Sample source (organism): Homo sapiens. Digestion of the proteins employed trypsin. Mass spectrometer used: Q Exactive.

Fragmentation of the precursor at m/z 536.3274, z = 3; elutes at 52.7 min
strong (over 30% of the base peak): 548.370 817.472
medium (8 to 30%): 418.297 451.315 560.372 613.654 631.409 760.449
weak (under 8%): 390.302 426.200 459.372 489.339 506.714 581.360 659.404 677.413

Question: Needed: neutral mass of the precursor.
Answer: First m/z − 1.00728, then × 3: 1605.960 Da.

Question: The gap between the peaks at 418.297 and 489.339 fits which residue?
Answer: The two peaks differ by 71.042; this matches alanine (A), residue mass 71.037.

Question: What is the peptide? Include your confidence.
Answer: (+304.21)-LAAAEGLEPK(+304.21)
How sure: firm

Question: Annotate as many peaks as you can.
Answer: 451.32 -> y1, 548.37 -> y2, 677.41 -> y3, 418.30 -> b1, 489.34 -> b2, 560.37 -> b3, 631.41 -> b4, 760.45 -> b5, 817.47 -> b6, 659.40 -> y3-H2O, 390.30 -> a1